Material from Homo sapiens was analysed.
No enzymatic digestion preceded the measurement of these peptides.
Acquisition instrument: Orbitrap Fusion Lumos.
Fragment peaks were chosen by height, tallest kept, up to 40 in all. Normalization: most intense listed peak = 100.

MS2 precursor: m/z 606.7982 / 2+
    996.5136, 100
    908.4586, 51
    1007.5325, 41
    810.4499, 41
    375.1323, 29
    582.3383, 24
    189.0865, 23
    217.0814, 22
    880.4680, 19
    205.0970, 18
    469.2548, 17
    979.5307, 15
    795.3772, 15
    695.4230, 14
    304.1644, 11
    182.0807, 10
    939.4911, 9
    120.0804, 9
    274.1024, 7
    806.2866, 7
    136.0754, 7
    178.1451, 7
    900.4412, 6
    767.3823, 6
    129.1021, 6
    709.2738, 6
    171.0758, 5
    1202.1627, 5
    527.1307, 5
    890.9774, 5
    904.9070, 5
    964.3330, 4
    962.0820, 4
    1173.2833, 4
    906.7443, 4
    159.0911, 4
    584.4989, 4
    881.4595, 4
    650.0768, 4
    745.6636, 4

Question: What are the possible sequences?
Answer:
1) SEGEDLIRFF | 99%

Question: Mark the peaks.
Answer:
y3	469.2548
y4	582.3383
y5	695.4230
y6	810.4499
y7	939.4911
y8	996.5136
b2	217.0814
b3	274.1024
b8	900.4412
a2	189.0865
F immonium	120.0804